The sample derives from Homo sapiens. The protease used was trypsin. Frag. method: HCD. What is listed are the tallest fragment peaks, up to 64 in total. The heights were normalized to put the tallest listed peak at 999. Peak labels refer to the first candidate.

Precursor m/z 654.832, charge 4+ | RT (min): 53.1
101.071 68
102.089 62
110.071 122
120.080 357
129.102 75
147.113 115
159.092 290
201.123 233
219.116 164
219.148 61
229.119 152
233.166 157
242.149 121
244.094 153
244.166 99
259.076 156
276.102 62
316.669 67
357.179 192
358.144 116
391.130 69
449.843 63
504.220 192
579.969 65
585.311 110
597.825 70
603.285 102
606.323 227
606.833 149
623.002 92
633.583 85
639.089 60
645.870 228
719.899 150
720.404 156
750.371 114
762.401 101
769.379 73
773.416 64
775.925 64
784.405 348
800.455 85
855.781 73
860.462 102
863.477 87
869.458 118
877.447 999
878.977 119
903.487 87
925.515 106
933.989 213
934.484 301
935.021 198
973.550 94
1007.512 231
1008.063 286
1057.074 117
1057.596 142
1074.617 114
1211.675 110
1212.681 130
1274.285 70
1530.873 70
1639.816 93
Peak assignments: 147.113 is y1 +K, 316.669 is y5++, 860.462 is y7 +VE, 973.550 is y8 +L, 606.323 is y10++ +HT, 719.899 is y12++ +NI, 784.405 is y13++ +E, 877.447 is y14++ +W, 585.311 is y14+++, 933.989 is y15++ +I, 623.002 is y15+++, 1007.512 is y16++ +F, 1057.074 is y17++ +V, 229.119 is b2 +LD, 357.179 is b3 +Q, 504.220 is b4 +M[Oxidation], 603.285 is b5 +V, 129.102 is y1-H2O, 597.825 is y10-NH3++, 201.123 is a2, 244.094 is internal-DQ, 276.102 is internal-QM[Oxidation], 391.130 is internal-DQM[Oxidation], 101.071 is Imm-Q, 110.071 is Imm-H, 120.080 is Imm-F, 159.092 is Imm-W, 720.404 is y12++ isotope, 934.484 is y15++ isotope
Rank 1: LDQM[Oxidation]VFIWENIHTLVEEREAK - 99%
Mods: oxidation on M4 | Theoretical neutral mass: 2615.3054 Da | Share of listed intensity explained: 58% | Bonds covered: 13 of 20 | Measured neutral mass: 2615.299 Da